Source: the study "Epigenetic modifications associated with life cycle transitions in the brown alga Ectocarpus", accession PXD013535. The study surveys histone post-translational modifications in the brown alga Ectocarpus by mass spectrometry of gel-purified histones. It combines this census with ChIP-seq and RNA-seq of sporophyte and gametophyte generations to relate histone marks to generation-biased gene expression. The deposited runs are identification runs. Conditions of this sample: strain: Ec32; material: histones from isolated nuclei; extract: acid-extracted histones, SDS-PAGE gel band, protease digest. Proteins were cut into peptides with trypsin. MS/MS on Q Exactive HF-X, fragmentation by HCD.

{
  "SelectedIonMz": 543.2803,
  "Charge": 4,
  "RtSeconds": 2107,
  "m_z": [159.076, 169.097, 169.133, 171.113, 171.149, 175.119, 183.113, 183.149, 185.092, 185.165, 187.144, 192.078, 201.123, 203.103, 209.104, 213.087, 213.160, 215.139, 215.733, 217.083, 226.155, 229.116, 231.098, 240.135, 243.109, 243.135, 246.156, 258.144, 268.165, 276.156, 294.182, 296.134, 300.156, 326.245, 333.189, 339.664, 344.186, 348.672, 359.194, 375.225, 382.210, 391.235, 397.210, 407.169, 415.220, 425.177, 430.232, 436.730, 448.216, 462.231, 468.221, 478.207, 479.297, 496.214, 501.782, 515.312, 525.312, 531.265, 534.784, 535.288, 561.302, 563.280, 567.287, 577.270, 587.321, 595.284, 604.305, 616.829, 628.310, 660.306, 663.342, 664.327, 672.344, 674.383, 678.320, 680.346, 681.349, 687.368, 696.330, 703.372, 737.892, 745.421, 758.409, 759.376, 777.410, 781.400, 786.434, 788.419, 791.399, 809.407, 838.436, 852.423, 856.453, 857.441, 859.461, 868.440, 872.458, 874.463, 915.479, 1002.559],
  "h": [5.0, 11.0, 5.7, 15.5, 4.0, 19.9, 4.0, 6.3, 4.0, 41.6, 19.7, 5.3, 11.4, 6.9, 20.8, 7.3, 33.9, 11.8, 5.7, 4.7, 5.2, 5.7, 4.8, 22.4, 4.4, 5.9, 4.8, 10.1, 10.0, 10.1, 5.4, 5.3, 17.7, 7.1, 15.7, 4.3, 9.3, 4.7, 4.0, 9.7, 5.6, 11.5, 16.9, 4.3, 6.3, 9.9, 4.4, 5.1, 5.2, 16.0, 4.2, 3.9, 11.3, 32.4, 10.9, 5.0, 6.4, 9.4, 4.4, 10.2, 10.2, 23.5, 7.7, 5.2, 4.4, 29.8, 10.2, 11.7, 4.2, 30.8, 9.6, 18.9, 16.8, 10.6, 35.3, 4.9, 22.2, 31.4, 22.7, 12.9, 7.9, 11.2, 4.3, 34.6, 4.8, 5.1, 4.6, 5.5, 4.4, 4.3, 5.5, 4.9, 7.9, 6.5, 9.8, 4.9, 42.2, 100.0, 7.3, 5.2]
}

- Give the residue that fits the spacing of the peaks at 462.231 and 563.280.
  Observed difference: 101.049. Matching residue: threonine (T). Residue mass: 101.048.

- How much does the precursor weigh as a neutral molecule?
  Subtract 1.00728 from the m/z and multiply the result by 4: 2169.092 Da.

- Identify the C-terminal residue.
  Arginine, written R.

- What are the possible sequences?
  AHSEAVTIETEKPITTESAR
Confidence: confident

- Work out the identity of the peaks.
  159.08: int(SA), 175.12: y(1), 183.11: int(VT-H2O), 185.09: int(TT-H2O), 187.14: int(TI-CO), 201.12: int(VT), 203.10: int(TT), 209.10: b(2), 213.09: int(ET-H2O), 215.14: int(TI), 217.08: int(SE), 226.16: int(KP), 231.10: int(ET), 240.14: int(EK-H2O), 243.14: int(IE), 246.16: y(2), 258.14: int(EK), 296.13: b(3), 333.19: y(3), 339.66: b(7)-H2O++, 348.67: b(7)++, 359.19: int(TEK), 407.17: b(4)-H2O, 425.18: b(4), 462.23: y(4), 468.22: a(5), 478.21: b(5)-H2O, 496.21: b(5), 501.78: y(9)++, 563.28: y(5), 567.29: a(6), 577.27: b(6)-H2O, 595.28: b(6), 616.83: y(11)++, 664.33: y(6), 672.34: y(12)-H2O++, 678.32: b(7)-H2O, 681.35: y(12)++, 696.33: b(7), 737.89: y(13)++, 777.41: y(7), 788.42: y(14)++, 791.40: b(8)-H2O, 856.45: y(8)-H2O, 857.44: y(8)-NH3, 874.46: y(8), 1002.56: y(9)
Likely co-fragmented peptide: AVEVPGGTVEK [z=2] - 171.11: b(2), 276.16: y(2), 300.16: b(3), 375.23: y(3), 687.37: y(7), 786.43: y(8), 915.48: y(9)